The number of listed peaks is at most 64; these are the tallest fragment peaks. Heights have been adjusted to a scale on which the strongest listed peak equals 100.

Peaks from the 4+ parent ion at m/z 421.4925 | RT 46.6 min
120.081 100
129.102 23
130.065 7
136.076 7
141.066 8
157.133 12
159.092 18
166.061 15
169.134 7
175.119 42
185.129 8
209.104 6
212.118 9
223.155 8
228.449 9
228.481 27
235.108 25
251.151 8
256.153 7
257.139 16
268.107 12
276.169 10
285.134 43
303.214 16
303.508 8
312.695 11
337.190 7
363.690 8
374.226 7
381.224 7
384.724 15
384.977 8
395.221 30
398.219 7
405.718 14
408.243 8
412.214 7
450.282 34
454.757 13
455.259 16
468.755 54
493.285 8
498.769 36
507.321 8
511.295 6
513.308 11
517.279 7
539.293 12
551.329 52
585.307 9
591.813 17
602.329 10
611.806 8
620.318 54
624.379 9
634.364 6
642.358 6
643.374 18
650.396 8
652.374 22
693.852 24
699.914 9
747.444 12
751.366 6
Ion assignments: {"120.08": "imm. F", "175.12": "y1", "223.16": "internal HL-CO", "251.15": "internal HL", "257.14": "a2", "276.17": "y4²⁺", "285.13": "b2", "303.21": "y2", "363.69": "b6²⁺", "374.23": "y6²⁺", "384.72": "y13⁴⁺", "384.98": "y13⁴⁺ 13C", "398.22": "b3", "412.21": "b7²⁺", "450.28": "y3", "468.76": "b8²⁺", "517.28": "b9²⁺", "551.33": "y4", "634.36": "y11-H2O²⁺", "643.37": "y11²⁺", "650.40": "y5", "699.91": "y12²⁺", "747.44": "y6"}
Peptide candidates: {"FHLGDRPIPVTFKR": "99%"}
Formula: C79H123N23O18
Calculated mass: 1681.9416 Da
Error: -0.4 ppm
Intensity explained: 47%
Bond coverage: 11 of 13
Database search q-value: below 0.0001
Protein match: TraB domain-containing protein (TRABD, Q9H4I3)
Taxon: Homo sapiens
Order not shown by the fragments: G4-R6

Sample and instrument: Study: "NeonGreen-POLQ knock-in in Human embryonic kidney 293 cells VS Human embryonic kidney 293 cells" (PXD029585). Sampled organism(s): Homo sapiens. Proteins were proteolysed with trypsin. Instrument used: Orbitrap Exploris 480. Fragmentation used: HCD.